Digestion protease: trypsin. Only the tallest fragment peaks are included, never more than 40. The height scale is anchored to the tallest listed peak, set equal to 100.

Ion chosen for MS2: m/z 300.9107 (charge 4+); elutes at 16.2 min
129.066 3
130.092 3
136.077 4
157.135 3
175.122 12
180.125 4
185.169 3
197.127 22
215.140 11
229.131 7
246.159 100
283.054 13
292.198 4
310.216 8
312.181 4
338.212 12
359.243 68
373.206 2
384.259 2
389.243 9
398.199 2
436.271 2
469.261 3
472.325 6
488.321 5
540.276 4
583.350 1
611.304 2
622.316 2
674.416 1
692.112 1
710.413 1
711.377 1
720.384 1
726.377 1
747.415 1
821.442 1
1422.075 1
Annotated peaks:
| m/z | ion |
|---|---|
| 175.12 | y1 |
| 246.16 | y2 |
| 373.21 | y7 2+ |
| 229.13 | y2-NH3 |
| 611.30 | b6-NH3 |
| 711.38 | b7-H2O |
Likeliest peptide: EKTPATTPEAR
How sure: high, 85%
Modifications: none
Precursor error: -0.8 ppm
Intensity explained: 37%
Backbone bonds with an ion: 3 of 10